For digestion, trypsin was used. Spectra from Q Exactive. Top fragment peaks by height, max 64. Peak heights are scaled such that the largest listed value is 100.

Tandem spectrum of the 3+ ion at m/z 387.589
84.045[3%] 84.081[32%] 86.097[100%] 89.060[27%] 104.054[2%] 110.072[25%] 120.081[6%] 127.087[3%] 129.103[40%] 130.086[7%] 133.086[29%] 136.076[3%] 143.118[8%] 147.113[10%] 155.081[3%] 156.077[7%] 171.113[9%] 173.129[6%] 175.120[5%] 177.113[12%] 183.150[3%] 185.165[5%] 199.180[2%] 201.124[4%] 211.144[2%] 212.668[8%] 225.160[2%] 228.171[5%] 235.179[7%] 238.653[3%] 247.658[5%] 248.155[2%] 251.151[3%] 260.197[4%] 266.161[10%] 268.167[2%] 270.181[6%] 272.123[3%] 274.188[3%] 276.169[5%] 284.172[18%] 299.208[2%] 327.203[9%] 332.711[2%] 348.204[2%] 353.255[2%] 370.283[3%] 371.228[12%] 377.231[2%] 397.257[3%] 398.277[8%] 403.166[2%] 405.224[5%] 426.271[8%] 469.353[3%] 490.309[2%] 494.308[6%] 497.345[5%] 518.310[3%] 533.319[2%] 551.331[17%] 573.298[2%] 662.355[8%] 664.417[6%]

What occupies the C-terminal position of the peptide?
K = lysine.

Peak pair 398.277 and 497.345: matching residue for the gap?
A residue mass of 99.068, that of valine (V), matches the observed gap of 99.068.

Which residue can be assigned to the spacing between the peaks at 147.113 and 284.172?
Taking the difference yields 137.059, in agreement with histidine (H), residue mass 137.059.

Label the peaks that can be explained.
84.08 is immonium K-NH3; 86.10 is immonium L/I; 110.07 is immonium H; 127.09 is int. GP-CO; 129.10 is y1-H2O; 130.09 is y1-NH3; 143.12 is int. GL-CO; 147.11 is y1; 155.08 is int. GP; 171.11 is int. GL; 211.14 is b2-NH3; 228.17 is b2; 247.66 is y4²⁺; 251.15 is int. IH; 266.16 is y2-H2O; 268.17 is b3-NH3; 270.18 is int. GLV; 276.17 is y5²⁺; 284.17 is y2; 299.21 is int. KGL; 332.71 is y6²⁺; 348.20 is int. PIH; 370.28 is a4; 397.26 is y3; 398.28 is b4; 405.22 is int. GPIH; 469.35 is a5; 494.31 is y4; 497.35 is b5; 551.33 is y5; 664.42 is y6

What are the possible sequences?
1. VKGLVLGPIHK	0.99

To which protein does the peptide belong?
Amino acid transporter heavy chain SLC3A2 (Slc3a2, P10852), residues 149 to 159.

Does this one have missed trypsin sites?
1; cleavage was missed after K2.

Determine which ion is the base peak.
m/z 86.097 corresponds to immonium L/I, i.e. the immonium ion of leucine or isoleucine.